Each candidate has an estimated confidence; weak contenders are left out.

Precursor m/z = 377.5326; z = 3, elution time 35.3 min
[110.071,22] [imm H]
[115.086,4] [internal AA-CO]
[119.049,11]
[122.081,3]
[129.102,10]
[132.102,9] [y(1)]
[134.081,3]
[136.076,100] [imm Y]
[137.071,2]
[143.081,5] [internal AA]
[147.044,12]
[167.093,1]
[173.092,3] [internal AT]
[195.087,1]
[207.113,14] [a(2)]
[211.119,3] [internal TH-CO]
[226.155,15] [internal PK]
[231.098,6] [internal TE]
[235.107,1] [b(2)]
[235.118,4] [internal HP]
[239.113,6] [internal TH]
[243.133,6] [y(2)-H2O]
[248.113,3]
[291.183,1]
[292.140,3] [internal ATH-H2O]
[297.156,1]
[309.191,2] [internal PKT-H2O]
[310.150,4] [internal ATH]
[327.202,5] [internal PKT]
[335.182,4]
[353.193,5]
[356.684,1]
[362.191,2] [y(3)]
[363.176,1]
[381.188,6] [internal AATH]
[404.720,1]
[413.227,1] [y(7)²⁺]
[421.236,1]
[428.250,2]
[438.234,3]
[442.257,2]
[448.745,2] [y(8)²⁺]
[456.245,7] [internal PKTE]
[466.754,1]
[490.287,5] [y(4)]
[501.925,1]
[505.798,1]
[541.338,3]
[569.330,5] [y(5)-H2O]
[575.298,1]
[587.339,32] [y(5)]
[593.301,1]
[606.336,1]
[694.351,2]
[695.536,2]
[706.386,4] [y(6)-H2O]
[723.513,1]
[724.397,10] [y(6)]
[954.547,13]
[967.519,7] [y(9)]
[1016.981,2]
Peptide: YAATHPKTEL (confident, 99%)
Mods: none; Calculated monoisotopic mass: 1129.5768 Da; Precursor mass error: -0.7 ppm; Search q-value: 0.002; From protein: Cerebral dopamine neurotrophic factor (CDNF, Q49AH0)

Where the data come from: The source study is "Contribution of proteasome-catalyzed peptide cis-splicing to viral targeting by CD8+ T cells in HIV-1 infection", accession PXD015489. The sample material stems from Homo sapiens. Recorded for this sample: strain: CD4.221 HLA-C*03:03 transfectant; material: B cell line cells; treatment: HIV-1 NL4-3 infection; extract: HLA class I-bound peptides (W6/32 immunoprecipitation). The peptides were measured without protease digestion. Tandem mass spectra were obtained on Orbitrap Fusion Lumos.